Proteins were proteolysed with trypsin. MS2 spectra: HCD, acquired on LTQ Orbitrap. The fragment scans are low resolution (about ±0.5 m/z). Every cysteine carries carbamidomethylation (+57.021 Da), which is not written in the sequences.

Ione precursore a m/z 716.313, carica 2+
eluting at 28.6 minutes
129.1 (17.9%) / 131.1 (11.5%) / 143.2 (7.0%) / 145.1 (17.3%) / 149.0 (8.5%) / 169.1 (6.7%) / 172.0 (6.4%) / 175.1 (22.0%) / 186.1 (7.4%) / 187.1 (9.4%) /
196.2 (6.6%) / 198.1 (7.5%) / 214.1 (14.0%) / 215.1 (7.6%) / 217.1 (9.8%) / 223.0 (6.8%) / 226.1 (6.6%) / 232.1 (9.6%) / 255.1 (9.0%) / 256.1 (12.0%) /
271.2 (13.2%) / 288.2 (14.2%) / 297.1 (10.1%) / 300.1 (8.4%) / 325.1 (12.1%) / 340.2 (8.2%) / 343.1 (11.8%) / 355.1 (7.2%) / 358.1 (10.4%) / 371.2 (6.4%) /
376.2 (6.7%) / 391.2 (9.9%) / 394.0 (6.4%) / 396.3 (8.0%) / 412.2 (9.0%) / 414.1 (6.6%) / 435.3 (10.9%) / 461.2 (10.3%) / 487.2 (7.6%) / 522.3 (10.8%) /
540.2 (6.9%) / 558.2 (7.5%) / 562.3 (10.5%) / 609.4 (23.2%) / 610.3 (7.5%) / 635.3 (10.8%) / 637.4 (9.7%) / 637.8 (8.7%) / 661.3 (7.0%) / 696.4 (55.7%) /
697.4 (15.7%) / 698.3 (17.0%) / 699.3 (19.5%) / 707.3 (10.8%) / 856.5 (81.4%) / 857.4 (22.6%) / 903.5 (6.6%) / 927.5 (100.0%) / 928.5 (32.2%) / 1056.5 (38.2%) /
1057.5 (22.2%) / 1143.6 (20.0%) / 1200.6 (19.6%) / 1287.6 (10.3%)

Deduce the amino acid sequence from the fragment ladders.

For the precursor at m/z 716.313 in charge state 2+, the neutral mass is 1430.611 Da.

y series, C-terminal residue first, counted from water plus a proton (19.018):
y1 175.1: +156.1 = R
y2 288.2: +113.1 = L/I
y3 435.3: +147.1 = F
y4 522.3: +87.0 = S
y5 609.4: +87.1 = S
y6 696.4: +87.0 = S
y7 856.5: +160.1 = C(+57.02)
y8 927.5: +71.0 = A
y9 1056.5: +129.0 = E
y10 1143.6: +87.1 = S
y11 1200.6: +57.0 = G
y12 1287.6: +87.0 = S
From the last y ion up to MH+: 144.0 = tentatively G + S, order unknown

b series, N-terminal end first, starting from the mass of a proton (1.007):
b2 145.1: +144.1 = tentatively G + S, order unknown
b3 232.1: +87.0 = S
b5 376.2: +144.1 = tentatively G + S, order unknown

Sequence with mass gaps: [gap 144.1]SGSEACSSSFLR. L = Leu or Ile.

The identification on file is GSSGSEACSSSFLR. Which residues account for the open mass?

The gap of 144.1 is GS, calculated 144.053.
The whole peptide comes to 1430.610 Da, against 1430.611 measured.

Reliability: secure
Ion assignments: 145.1 is b2, 175.1 is y1, 214.1 is b3-18, 232.1 is b3, 271.2 is y2-17 or b4-18, 288.2 is y2, 358.1 is b5-18, 376.2 is b5, 435.3 is y3, 487.2 is b6-18, 522.3 is y4, 558.2 is b7-18, 609.4 is y5, 610.3 is y5 13C, 635.3 is y12-18(2+), 696.4 is y6, 697.4 is y6 13C, 707.3 is precursor-18(2+), 856.5 is y7, 857.4 is y7 13C, 927.5 is y8, 928.5 is y8 13C, 1056.5 is y9, 1057.5 is y9 13C, 1143.6 is y10, 1200.6 is y11, 1287.6 is y12